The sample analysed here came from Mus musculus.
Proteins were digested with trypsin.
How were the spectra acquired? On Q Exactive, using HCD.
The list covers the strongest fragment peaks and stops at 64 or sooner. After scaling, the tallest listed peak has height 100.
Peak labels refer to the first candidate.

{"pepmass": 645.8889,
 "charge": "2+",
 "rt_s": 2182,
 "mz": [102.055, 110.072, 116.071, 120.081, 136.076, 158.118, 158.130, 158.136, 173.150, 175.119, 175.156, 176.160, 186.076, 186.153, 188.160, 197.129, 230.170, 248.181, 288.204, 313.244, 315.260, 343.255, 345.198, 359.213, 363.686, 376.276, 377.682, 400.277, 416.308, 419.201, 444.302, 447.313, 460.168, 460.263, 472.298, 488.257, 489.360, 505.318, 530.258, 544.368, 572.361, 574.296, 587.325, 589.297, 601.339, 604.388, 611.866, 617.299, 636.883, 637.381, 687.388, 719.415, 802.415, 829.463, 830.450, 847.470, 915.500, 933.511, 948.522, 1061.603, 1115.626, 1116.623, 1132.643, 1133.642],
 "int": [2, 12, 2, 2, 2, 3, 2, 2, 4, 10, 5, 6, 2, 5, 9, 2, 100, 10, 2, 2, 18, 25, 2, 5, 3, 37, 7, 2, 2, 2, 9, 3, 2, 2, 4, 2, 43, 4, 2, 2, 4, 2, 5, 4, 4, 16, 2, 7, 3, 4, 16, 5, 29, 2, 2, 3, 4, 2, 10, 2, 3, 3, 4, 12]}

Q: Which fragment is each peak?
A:
mz,ion
376.276,y1+
489.360,y2+
604.388,y3+
719.415,y4+
847.470,y5+
948.522,y6+
343.255,b1+
444.302,b2+
572.361,b3+
687.388,b4+
802.415,b5+
915.500,b6+
829.463,y5-H2O+
830.450,y5-NH3+
315.260,a1+
416.308,a2+
544.368,a3+
636.883,precursor-H2O++
637.381,precursor-NH3++
460.168,TQDD internal
230.170,whole tag

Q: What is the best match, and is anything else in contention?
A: {"(+229.16)-LTQDDIK(+229.16)": 0.99}